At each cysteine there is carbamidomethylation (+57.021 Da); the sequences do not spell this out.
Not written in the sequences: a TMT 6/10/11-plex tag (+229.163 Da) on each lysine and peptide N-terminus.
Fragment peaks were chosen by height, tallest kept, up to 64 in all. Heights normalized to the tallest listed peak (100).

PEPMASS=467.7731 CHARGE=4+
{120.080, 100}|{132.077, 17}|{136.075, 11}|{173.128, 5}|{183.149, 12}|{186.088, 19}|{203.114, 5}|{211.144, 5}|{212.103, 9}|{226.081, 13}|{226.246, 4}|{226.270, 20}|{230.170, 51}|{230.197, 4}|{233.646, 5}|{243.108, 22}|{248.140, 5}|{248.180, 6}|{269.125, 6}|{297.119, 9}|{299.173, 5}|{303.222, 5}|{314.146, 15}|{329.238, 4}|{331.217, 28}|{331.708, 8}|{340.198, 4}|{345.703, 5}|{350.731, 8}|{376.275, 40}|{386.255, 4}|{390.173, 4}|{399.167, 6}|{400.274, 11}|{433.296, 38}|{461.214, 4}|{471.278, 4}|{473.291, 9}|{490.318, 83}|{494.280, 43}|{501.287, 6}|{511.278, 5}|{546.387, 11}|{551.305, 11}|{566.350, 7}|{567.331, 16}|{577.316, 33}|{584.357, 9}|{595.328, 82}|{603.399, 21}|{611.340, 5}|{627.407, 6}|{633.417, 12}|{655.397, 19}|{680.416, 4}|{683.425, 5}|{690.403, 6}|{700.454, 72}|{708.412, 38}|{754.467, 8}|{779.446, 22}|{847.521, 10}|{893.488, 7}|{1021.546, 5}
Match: TYTIANQFPLNK
Assignment confidence: 99%
Modifications: only the fixed ones
Chemical formula: C81[13C]8H140N18[15N]2O23
Theoretical neutral mass: 1867.0609 Da
Precursor error: +1.3 ppm
Share of listed intensity explained: 73%
Backbone bonds with an ion: 11 of 11
Source protein: Phenylalanine--tRNA ligase beta subunit (FARSB, Q9NSD9)
Protein positions: 384-395
Species: Homo sapiens
Precursor neutral mass: 1867.063 Da
Residues whose order the peaks leave open: none
Interpreted peaks:
376.275,y1
490.318,y2
603.399,y3
700.454,y4
350.731,y4++
847.521,y5
331.217,b1
494.280,b2
595.328,b3
708.412,b4
779.446,b5
893.488,b6
1021.546,b7
473.291,y2-NH3
683.425,y4-NH3
577.316,b3-H2O
690.403,b4-H2O
303.222,a1
567.331,a3
680.416,a4
183.149,internal PL-CO
186.088,internal AN
211.144,internal PL
243.108,internal NQ
299.173,internal IAN
314.146,internal ANQ
390.173,internal NQF
461.214,internal ANQF
120.080,Imm-F
136.075,Imm-Y
230.170,whole tag

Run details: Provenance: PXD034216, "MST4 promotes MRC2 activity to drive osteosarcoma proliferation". Sampled organism(s): Homo sapiens. Sample details: strain: SaOS-2; material: osteosarcoma cells; tmt mix: MST4 overexpression and empty vector control, three replicates each. Digestion was done with trypsin. Instrument: Orbitrap Fusion (fragmentation by HCD).